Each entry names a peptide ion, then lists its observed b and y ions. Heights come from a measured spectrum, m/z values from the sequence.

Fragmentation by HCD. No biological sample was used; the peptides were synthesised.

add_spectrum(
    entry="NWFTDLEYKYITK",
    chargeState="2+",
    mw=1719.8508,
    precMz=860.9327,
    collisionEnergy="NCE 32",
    msms=[(147.113, 19, "y1"), (248.160, 48, "y2"), (301.130, 100, "b2"), (361.245, 16, "y3"), (448.198, 59, "b3"), (524.308, 33, "y4"), (549.246, 7, "b4"), (586.814, 3, "y9^2"), (637.337, 11, "y10^2"), (652.403, 25, "y5"), (664.273, 7, "b5"), (710.872, 25, "y11^2"), (777.357, 2, "b6"), (803.911, 9, "y12^2"), (815.466, 32, "y6"), (906.399, 3, "b7"), (944.509, 29, "y7"), (1057.593, 30, "y8"), (1172.620, 41, "y9"), (1273.667, 85, "y10"), (1360.621, 7, "b10"), (1420.736, 71, "y11"), (1473.705, 6, "b11")]
)

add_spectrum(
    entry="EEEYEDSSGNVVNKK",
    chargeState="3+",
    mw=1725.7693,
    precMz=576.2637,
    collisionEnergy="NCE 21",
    msms=[(147.113, 2, "y1"), (259.092, 6, "b2"), (379.730, 2, "y7^2"), (388.135, 2, "b3"), (423.246, 4, "y8^2"), (466.762, 11, "y9^2"), (488.319, 2, "y4"), (524.275, 55, "y10^2"), (588.796, 100, "y11^2"), (670.328, 98, "y12^2"), (734.849, 60, "y13^2"), (799.371, 4, "y14^2")]
)

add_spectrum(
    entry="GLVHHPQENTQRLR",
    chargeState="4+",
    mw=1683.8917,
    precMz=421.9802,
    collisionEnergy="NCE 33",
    msms=[(171.113, 4, "b2"), (175.119, 10, "y1"), (381.207, 24, "y9^3"), (394.230, 4, "y6^2"), (407.240, 3, "b4"), (426.894, 14, "y10^3"), (458.752, 10, "y7^2"), (472.580, 14, "y11^3"), (505.603, 5, "y12^3"), (522.781, 19, "y8^2"), (544.299, 5, "b5"), (571.307, 100, "y9^2"), (639.837, 36, "y10^2")]
)

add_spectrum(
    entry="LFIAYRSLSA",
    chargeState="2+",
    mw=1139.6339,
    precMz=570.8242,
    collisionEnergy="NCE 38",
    msms=[(177.087, 17, "y2"), (261.160, 79, "b2"), (290.171, 1, "y3"), (374.244, 5, "b3"), (377.203, 1, "y4"), (445.281, 1, "b4"), (533.304, 9, "y5"), (608.344, 1, "b5"), (696.367, 41, "y6"), (764.445, 3, "b6"), (767.405, 100, "y7"), (851.477, 5, "b7"), (880.489, 98, "y8"), (964.561, 2, "b8"), (1027.557, 17, "y9")]
)

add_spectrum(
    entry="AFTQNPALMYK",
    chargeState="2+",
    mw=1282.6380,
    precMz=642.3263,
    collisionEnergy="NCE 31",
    msms=[(147.113, 49, "y1"), (219.113, 75, "b2"), (310.176, 79, "y2"), (441.217, 46, "y3"), (554.301, 23, "y4"), (625.338, 55, "y5"), (722.391, 100, "y6"), (836.433, 63, "y7"), (1065.540, 15, "y9")]
)

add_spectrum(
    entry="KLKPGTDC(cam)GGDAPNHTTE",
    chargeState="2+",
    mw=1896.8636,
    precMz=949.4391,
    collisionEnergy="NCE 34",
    msms=[(242.186, 100, "b2"), (370.281, 99, "b3"), (487.215, 38, "y4"), (698.310, 48, "y6"), (740.430, 23, "b7"), (764.802, 40, "y15^2"), (769.348, 60, "y7"), (774.865, 43, "b15^2"), (825.389, 32, "b16^2"), (828.850, 28, "y16^2"), (941.396, 21, "y9"), (998.417, 15, "y10"), (1129.531, 34, "b11"), (1158.448, 21, "y11"), (1200.568, 23, "b12"), (1528.597, 34, "y15")]
)

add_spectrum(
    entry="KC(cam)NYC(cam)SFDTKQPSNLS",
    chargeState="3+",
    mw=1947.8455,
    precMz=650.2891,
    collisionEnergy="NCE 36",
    msms=[(106.050, 100, "y1"), (219.134, 58, "y2"), (289.133, 18, "b2"), (403.176, 40, "b3"), (517.262, 53, "y5"), (566.239, 46, "b4"), (588.726, 11, "b9^2"), (716.803, 50, "b11^2"), (726.270, 24, "b5"), (773.415, 12, "y7"), (813.302, 50, "b6"), (865.867, 29, "b14^2"), (874.463, 25, "y8"), (960.370, 21, "b7"), (989.490, 16, "y9"), (1075.397, 34, "b8")]
)

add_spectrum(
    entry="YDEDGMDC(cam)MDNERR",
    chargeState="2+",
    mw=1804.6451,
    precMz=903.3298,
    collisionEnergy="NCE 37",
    msms=[(175.119, 40, "y1"), (279.098, 22, "b2"), (331.220, 19, "y2"), (408.140, 3, "b3"), (490.705, 77, "y7^2"), (523.167, 2, "b4"), (574.306, 28, "y4"), (642.250, 100, "y10^2"), (699.763, 12, "y11^2"), (764.285, 29, "y12^2")]
)